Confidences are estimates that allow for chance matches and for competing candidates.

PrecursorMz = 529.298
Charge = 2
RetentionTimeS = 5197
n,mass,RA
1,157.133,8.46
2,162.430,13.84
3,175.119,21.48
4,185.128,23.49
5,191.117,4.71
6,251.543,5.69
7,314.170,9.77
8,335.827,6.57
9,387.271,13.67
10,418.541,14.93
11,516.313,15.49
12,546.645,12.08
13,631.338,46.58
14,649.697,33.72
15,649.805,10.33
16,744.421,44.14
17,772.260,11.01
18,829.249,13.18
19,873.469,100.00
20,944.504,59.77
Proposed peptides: {"LAELDELVR": "very high, 99%"}
Chemical formula: C46H80N12O16 | Theoretical neutral mass: 1056.5815 Da | Cleavages seen: 7 of 8 | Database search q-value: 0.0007 | Observed mass: 1056.581 Da
Annotated peaks:
| m/z | ion |
|---|---|
| 175.119 | y1 +R |
| 387.271 | y3 +LV |
| 516.313 | y4 +E |
| 631.338 | y5 +D |
| 744.421 | y6 +L |
| 873.469 | y7 +E |
| 944.504 | y8 +A |
| 185.128 | b2 +LA |
| 314.170 | b3 +E |
| 157.133 | a2 |

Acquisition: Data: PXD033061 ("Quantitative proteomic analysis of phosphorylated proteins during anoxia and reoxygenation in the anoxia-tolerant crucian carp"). Species sampled: Carassius carassius. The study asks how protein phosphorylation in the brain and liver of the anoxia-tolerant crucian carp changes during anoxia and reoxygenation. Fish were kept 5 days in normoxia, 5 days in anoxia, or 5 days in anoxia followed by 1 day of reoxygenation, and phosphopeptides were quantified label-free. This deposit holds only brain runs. Proteins were subjected to digestion with trypsin. Instrument of acquisition: Q Exactive.